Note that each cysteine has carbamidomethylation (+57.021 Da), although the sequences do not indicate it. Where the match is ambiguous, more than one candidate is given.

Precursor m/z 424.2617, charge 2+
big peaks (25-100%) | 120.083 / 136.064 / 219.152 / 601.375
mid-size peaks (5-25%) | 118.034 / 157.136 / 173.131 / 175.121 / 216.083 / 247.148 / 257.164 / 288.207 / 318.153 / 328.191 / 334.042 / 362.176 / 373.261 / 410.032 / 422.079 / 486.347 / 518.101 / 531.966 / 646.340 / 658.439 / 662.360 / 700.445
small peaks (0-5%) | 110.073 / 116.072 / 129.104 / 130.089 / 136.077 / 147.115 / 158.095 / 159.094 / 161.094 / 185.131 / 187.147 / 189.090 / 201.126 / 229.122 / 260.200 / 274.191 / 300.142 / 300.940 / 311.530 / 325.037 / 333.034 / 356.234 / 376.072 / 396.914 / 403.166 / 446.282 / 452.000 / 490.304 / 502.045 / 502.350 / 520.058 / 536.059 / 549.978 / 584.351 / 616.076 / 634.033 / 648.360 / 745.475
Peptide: FVDLVVR
Assignment confidence: 0.99
Modified residues: none
Molecular formula: C40H66N10O10
Precursor mass error: +14.7 ppm
Bonds covered: 6 of 6
Organism: Brochothrix thermosphacta
Precursor neutral mass: 846.509 Da
Marked peaks: y1 at 175.121, y2 at 274.191, y3 at 373.261, y4 at 486.347, y5 at 601.375, y6 at 700.445, b2 at 247.148, b3 at 362.176, y1-NH3 at 158.095, y2-NH3 at 257.164, y3-NH3 at 356.234, y5-NH3 at 584.351, a2 at 219.152, int(DL-CO) at 201.126, int(DL) at 229.122, int(VDL) at 328.191, F immonium at 120.083

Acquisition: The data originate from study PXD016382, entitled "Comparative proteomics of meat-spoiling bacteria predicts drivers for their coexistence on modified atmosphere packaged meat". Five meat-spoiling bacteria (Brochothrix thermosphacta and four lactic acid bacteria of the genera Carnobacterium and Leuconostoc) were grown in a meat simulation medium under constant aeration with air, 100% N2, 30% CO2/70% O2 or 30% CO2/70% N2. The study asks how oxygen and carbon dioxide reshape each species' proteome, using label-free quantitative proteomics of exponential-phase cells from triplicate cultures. Experimental condition: material: bacterial cells; medium: meat simulation medium; time: exponential growth phase. The proteins underwent trypsin digestion. Fragmentation by HCD; spectra measured on Q Exactive HF-X.